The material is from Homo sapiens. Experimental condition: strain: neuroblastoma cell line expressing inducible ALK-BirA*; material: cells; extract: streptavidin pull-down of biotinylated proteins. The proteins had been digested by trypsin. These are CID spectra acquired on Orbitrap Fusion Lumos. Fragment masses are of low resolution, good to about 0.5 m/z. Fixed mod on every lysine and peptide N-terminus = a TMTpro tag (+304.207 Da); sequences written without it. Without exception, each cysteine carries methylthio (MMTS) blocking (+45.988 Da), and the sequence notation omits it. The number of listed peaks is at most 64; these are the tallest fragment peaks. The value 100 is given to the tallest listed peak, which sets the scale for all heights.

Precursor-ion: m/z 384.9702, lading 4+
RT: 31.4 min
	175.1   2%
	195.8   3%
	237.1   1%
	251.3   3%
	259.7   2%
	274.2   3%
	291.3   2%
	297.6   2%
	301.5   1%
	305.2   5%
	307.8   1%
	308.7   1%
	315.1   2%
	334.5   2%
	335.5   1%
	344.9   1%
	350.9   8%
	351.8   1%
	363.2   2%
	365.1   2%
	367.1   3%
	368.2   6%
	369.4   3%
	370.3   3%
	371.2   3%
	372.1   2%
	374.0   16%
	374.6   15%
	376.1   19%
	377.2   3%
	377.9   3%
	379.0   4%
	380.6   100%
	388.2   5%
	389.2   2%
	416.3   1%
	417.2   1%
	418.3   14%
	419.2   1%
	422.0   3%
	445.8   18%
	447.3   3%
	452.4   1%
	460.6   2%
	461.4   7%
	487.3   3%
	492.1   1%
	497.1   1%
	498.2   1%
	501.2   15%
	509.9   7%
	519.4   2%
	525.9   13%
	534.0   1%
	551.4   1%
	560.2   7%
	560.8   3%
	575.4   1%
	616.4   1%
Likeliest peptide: LTQHHEVNVR
Estimated confidence: very strong
Modified residues: only the fixed ones | Formula: C60[13C]7H110N20[15N]2O19 | Calculated monoisotopic mass: 1535.8493 Da | Precursor error: +1.5 ppm | Bond coverage: 8 of 9 | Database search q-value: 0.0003 | From protein: Histone H1t (H1-6, P22492) | Residues the ladder does not order: none
Peak annotations: [(380.6, "precursor-H2O^4"), (445.8, "y7^2"), (374.0, "y9^3"), (418.3, "b1"), (525.9, "b6^2"), (509.9, "y8^2"), (461.4, "b5^2"), (388.2, "y3"), (274.2, "y2"), (487.3, "y4"), (519.4, "b2"), (175.1, "y1"), (419.2, "b1+i")]